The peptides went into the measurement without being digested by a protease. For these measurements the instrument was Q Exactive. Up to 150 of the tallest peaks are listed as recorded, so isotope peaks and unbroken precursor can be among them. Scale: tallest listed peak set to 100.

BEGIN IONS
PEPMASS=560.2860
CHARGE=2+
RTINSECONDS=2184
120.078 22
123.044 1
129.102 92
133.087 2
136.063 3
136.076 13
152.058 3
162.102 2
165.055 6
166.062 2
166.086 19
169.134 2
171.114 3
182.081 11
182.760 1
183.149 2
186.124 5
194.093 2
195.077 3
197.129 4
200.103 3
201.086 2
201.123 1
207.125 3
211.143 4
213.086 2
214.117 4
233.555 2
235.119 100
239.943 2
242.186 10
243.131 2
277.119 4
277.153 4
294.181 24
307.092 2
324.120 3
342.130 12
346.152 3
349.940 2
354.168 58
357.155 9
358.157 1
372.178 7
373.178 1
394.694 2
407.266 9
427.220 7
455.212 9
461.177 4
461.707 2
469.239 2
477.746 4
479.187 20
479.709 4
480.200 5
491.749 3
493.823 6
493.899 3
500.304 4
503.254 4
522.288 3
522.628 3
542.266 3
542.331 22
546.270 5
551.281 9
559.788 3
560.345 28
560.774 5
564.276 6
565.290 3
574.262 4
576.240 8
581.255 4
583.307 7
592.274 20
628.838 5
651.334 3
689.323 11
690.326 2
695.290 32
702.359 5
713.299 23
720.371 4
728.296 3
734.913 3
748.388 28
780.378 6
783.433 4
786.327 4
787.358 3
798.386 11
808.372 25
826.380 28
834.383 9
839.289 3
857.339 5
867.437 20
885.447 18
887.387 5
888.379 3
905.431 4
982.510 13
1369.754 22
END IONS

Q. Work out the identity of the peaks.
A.
imm(F) 120.078
y1 166.086
a2 207.125
b2 235.119
int IK 242.186
y2-NH3 277.153
y2 294.181
int PED-H2O 324.120
int PED 342.130
b3-H2O 354.168
b6++ 357.155
b3 372.178
b3 M+1 373.178
y3 407.266
int PEDI 455.212
b8++ 477.746
int HPED 479.187
y8++ 491.749
y4 522.288
parent-H2O++ 551.281
int PHPED 576.240
int PEDIK 583.307
y5 651.334
int PHPEDI 689.323
int PHPEDI M+1 690.326
b6-H2O 695.290
b6 713.299
y6 748.388
a7 798.386
b7-H2O 808.372
b7 826.380
y7-H2O 867.437
y7 885.447
y8 982.510

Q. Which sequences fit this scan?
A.
  HPHPEDIKF - 99%

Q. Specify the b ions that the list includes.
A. b2, b3, b6, b7 and b8.

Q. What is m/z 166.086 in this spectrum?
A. The ion y1 gives the peak at m/z 166.086; it corresponds to the last residue (F), charge 1+.

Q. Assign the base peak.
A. m/z 235.119 is b2: the first 2 residues (HP), charge 1+.

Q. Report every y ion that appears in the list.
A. y1, y2, y3, y4, y5, y6, y7 and y8.